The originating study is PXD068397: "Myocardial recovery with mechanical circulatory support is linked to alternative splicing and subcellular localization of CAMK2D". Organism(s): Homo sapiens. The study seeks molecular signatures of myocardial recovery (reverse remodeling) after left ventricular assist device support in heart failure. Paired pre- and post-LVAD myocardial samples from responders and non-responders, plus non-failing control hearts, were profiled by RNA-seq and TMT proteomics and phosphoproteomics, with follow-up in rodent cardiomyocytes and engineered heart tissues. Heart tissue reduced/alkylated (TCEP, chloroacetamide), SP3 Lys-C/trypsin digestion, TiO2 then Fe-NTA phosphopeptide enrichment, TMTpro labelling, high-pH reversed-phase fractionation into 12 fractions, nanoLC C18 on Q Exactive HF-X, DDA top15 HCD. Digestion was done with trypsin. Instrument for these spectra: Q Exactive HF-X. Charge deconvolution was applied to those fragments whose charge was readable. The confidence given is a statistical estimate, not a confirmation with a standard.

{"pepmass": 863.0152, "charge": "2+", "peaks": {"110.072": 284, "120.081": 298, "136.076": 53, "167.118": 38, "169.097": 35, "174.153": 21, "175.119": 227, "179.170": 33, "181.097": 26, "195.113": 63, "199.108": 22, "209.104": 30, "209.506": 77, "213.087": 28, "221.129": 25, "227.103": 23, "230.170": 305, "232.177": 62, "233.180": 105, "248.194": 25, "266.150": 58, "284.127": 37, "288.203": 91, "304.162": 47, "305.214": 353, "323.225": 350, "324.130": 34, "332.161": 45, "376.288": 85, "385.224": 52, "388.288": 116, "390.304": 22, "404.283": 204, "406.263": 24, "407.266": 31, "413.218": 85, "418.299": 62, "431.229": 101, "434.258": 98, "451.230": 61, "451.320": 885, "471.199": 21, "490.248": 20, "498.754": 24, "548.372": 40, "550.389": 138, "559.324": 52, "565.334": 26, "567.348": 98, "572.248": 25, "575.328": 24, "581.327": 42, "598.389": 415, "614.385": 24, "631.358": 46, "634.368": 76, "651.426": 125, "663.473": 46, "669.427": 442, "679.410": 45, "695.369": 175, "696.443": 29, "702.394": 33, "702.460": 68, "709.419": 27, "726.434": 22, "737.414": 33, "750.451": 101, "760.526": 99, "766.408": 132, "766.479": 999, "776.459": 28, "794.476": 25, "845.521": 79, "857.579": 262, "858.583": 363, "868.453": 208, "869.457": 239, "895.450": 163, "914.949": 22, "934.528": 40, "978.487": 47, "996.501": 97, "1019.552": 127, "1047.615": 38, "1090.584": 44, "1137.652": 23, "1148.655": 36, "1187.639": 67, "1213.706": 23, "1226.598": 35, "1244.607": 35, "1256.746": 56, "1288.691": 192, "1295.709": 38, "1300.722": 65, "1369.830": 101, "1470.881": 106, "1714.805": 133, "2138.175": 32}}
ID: (+304.21)-VYWDPPLVK(+304.21)
Probability: 0.99
Modifications: a TMTpro tag on the N-terminus and a TMTpro tag on K9; Elemental formula: C72[13C]14H131N13[15N]4O19; Theoretical neutral mass: 1724.0158 Da; Explained intensity: 23%; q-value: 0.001; Organism: Homo sapiens; Observed mass: 1724.016 Da; Stretches of unproven order: W3-D4
Annotation: 451.32 [y1]; 550.39 [y2]; 663.47 [y3]; 760.53 [y4]; 857.58 [y5]; 404.28 [b1]; 567.35 [b2]; 868.45 [b4]; 376.29 [a1]; 136.08 [Imm-Y]; 305.21 [tag ion]